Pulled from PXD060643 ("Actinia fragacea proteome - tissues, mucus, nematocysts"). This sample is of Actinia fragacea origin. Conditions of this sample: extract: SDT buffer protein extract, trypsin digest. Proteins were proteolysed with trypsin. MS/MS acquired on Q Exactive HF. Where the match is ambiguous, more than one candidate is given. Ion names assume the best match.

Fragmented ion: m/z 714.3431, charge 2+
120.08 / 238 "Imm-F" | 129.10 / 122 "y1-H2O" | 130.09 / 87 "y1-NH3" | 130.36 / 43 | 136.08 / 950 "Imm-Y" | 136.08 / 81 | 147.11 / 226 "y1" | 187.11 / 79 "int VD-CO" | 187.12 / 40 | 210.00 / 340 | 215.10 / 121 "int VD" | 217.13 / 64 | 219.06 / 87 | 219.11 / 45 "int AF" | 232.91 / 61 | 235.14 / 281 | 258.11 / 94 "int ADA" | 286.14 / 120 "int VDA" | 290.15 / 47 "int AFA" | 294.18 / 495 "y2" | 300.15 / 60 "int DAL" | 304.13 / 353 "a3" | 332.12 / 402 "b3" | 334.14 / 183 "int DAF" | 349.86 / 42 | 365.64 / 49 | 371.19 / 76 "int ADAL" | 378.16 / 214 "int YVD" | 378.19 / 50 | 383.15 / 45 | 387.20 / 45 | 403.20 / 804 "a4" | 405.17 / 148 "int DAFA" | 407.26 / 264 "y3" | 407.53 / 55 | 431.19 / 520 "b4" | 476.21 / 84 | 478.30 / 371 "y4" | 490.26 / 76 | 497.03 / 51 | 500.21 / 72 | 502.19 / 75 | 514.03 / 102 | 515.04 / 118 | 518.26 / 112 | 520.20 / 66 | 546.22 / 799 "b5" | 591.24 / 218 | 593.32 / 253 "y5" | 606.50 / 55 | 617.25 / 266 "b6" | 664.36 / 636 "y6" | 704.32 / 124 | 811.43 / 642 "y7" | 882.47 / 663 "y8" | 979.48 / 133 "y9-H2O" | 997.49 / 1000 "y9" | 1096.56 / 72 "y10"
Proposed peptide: [Gln->pyro-Glu]-QGYVDAFADALFK, firm
Mods: cyclisation to pyroglutamate on the N-terminus | Molecular formula: C68H94N14O20 | Precursor mass error: -3.7 ppm | Intensity explained: 81%